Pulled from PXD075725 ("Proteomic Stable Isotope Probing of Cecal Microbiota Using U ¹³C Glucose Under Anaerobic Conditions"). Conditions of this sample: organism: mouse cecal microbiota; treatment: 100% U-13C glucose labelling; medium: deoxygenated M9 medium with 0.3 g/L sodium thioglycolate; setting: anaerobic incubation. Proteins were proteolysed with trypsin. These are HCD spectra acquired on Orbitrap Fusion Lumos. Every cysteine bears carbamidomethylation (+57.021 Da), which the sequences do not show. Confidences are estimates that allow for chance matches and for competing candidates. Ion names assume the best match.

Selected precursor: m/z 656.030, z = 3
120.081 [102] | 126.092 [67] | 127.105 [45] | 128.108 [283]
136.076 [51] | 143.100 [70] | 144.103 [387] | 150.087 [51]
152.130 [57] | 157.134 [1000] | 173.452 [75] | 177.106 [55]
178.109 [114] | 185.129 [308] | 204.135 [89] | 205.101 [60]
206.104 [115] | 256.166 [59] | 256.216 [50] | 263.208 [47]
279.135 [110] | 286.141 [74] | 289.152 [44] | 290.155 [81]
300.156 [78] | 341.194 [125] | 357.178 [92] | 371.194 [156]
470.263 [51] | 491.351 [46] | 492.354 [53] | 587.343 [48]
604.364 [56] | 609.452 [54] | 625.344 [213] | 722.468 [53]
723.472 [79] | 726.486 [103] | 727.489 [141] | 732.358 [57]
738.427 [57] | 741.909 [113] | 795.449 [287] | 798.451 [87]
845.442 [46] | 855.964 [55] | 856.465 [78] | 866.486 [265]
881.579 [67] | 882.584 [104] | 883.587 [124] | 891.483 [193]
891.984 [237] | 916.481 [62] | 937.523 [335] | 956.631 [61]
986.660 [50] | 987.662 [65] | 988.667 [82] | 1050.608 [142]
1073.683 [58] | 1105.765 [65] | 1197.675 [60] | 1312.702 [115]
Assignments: none
Sequence: no confident match
Precursor neutral mass: 1965.068 Da